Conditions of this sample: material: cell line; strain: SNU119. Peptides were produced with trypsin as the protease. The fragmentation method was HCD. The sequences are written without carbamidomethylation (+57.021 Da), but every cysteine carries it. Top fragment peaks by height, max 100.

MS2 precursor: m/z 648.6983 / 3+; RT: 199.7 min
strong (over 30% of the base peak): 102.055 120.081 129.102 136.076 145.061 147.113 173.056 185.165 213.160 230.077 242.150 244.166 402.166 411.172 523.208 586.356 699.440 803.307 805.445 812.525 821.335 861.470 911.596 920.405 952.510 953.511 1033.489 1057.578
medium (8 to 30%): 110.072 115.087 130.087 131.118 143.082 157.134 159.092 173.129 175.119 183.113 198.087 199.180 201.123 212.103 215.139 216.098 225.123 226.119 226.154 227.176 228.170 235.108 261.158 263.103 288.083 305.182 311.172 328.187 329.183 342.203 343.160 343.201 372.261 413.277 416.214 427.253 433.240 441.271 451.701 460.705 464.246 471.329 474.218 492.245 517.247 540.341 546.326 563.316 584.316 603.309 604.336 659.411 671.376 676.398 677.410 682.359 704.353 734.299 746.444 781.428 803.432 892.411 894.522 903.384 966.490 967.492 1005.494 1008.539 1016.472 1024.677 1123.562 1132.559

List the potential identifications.
(+43.01)-RYCPNSVLVIIDVKPK, confident

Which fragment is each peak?
y1-18 (129.102) | y1-17 (130.087) | immonium Y (136.076) | y1 (147.113) | y2-18 (226.154) | y2 (244.166) | int IDV (328.187) | int IID (342.203) | y3 (372.261) | b6-18^2 (402.166) | b6^2 (411.172) | int VIID (441.271) | b7-18^2 (451.701) | b7^2 (460.705) | y4 (471.329) | b8^2 (517.247) | b3 (523.208) | y5 (586.356) | y6 (699.440) | b5 (734.299) | y7 (812.525) | b6 (821.335) | a7 (892.411) | b7-17 (903.384) | y8 (911.596) | b7 (920.405) | a8 (1005.494) | y9 (1024.677) | b8 (1033.489) | b9 (1132.559)

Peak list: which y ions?
y1, y2, y3, y4, y5, y6, y7, y8 and y9.

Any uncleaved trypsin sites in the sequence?
1, C-terminal to R1.

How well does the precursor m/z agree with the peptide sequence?
Calc. m/z 648.6960, error +3.5 ppm.

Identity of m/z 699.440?
mz=699.440; ion=y6; description=the last 6 residues (IDVKPK), charge 1+